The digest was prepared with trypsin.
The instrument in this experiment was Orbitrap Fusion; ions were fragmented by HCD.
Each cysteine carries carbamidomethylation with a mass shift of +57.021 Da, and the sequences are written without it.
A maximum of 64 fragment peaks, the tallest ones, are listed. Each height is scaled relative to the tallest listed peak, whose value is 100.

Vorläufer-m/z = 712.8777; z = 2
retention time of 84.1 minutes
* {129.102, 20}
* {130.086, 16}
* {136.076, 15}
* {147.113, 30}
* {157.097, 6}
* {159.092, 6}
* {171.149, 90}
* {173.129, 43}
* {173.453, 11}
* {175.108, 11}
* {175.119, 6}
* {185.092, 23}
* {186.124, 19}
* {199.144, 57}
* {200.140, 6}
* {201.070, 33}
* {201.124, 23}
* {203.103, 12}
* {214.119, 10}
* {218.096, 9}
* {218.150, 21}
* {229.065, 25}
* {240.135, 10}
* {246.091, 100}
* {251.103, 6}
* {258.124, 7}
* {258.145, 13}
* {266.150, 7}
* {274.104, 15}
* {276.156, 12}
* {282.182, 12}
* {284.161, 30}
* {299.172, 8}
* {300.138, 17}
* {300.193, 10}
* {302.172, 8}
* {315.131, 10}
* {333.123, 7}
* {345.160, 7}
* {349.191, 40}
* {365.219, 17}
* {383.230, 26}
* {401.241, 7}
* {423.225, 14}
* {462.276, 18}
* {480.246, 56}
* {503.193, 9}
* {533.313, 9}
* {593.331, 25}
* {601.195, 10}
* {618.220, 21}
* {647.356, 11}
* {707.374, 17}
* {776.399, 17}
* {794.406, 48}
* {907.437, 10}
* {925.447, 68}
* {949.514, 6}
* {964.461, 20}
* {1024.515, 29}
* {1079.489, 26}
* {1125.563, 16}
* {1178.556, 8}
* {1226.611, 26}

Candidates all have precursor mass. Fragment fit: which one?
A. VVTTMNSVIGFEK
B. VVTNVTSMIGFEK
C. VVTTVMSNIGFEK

Option C.

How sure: near certain
Peak annotations: 129.102: y1-H2O, 130.086: y1-NH3, 147.113: y1, 171.149: a2, 173.129: internal-VT-CO, 175.108: internal-TT-CO, 185.092: internal-TT-H2O, 199.144: b2, 201.124: internal-VT, 203.103: internal-TT, 258.145: y2-H2O, 276.156: y2, 282.182: b3-H2O, 284.161: internal-VTT-H2O, 300.193: b3, 302.172: internal-VTT, 333.123: internal-MSN, 383.230: b4-H2O, 401.241: b4, 423.225: y3, 480.246: y4, 593.331: y5, 707.374: y6, 776.399: y7-H2O, 794.406: y7, 907.437: y8-H2O, 925.447: y8, 1024.515: y9, 1125.563: y10, 1226.611: y11
Probable second peptide in the scan: MNVDGMENAIMAK, 2+, precursor 712.33. Ions: 218.150: y2, 246.091: b2, 345.160: b3, 349.191: y3, 462.276: y4, 533.313: y5, 647.356: y6, 964.461: y9, 1079.489: y10, 1178.556: y11